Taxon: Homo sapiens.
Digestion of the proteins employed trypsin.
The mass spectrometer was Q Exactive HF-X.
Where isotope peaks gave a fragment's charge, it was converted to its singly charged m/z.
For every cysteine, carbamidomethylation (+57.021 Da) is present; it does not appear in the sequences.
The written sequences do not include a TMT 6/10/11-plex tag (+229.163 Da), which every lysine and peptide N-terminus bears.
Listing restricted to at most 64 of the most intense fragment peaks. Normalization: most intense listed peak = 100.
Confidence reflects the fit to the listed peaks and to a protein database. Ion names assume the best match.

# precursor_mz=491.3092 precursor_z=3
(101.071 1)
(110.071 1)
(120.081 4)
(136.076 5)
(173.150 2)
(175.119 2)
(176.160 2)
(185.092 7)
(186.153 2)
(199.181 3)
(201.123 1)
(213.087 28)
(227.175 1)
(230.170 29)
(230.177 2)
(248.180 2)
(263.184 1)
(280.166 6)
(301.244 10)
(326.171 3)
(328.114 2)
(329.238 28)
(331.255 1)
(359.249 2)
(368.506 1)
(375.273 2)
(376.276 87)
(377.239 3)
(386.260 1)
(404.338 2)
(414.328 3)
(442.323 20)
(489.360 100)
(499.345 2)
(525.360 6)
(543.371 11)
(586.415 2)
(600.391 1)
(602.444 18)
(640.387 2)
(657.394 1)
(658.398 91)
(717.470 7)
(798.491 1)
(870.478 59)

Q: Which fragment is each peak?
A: 376.276 y(1); 489.360 y(2); 602.444 y(3); 717.470 y(4); 329.238 b(1); 442.323 b(2); 543.371 b(3); 658.398 b(4); 870.478 b(6); 359.249 y(1)-NH3; 525.360 b(3)-H2O; 640.387 b(4)-H2O; 301.244 a(1); 414.328 a(2); 185.092 int. DP-CO; 199.181 int. IL-CO; 213.087 int. DP; 227.175 int. IL; 326.171 int. PDI; 328.114 int. DPD; 230.170 tag ion

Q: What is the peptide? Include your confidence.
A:
1. VITDPDILK (prob. 99%)

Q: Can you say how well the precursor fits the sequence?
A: Taking 491.3094 as the calculated m/z, the error equals -0.4 ppm.